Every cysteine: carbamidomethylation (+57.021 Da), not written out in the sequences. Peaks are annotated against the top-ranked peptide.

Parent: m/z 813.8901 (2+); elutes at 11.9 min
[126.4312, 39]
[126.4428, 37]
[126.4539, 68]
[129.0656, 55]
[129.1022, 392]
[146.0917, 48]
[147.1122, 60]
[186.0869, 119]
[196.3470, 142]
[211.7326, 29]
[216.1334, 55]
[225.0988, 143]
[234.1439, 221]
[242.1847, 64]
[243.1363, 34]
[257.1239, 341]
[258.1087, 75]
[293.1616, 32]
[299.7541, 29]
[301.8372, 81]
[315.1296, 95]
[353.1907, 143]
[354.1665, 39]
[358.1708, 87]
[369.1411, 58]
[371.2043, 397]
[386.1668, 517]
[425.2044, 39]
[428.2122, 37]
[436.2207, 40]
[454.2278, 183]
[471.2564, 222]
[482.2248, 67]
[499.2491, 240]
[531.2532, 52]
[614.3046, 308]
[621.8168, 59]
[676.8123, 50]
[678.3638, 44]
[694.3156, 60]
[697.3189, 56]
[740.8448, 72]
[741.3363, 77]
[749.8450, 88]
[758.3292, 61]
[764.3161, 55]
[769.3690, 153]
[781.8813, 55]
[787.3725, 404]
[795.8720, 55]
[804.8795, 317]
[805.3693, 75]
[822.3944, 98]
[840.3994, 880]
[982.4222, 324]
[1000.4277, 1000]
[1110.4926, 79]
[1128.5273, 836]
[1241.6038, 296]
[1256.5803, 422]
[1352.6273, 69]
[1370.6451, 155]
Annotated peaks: y1 147.1122, y2 234.1439, y3 371.2043, y5 614.3046, y7 840.3994, y8 1000.4277, y9 1128.5273, y10 1241.6038, y11 1370.6451, b2 129.0656, b3 257.1239, b4 386.1668, b5 499.2491, b7 787.3725, b11 1256.5803, b12^2+ 697.3189, b13^2+ 740.8448, y1-H2O 129.1022, y2-H2O 216.1334, y3-H2O 353.1907, y7-H2O 822.3944, y8-H2O 982.4222, y11-H2O 1352.6273, y12-NH3^2+ 741.3363, b4-NH3 369.1411, b5-NH3 482.2248, b7-H2O 769.3690, a4 358.1708, a5 471.2564, prec-H2O^2+ 804.8795, prec-NH3^2+ 805.3693, internal-GQ 186.0869, internal-HS 225.0988, internal-LK 242.1847, internal-QE 258.1087, internal-GQE 315.1296, internal-GQEL 428.2122
Proposed sequence: AGQELKCPEGWHSK, probability 0.99
Modifications: only the fixed ones
Chemical formula: C70H107N21O22S
Mass error: +2.2 ppm
Share of listed intensity explained: 86%
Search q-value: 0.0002
Protein: Uncharacterized protein (SMACR_05197, A0A8S8ZSJ1)
Protein positions: 88-101
Taxon: Sordaria macrospora
Neutral mass: 1625.766 Da
Peptide ends: one end was not made by the enzyme

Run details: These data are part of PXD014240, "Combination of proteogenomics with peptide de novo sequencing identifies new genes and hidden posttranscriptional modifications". The sample was obtained from Sordaria macrospora. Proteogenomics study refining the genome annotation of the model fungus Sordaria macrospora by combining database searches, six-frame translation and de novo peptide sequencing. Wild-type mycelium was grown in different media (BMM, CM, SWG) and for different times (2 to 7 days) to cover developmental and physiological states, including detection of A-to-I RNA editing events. Recorded for this sample: strain: R19027 (wild type); genotype: wild type; genome: PRJNA391581; material: mycelium; time: 7 days; medium: BMM liquid medium; method: trypsin digestion, pH 8. Digestion of the proteins employed trypsin.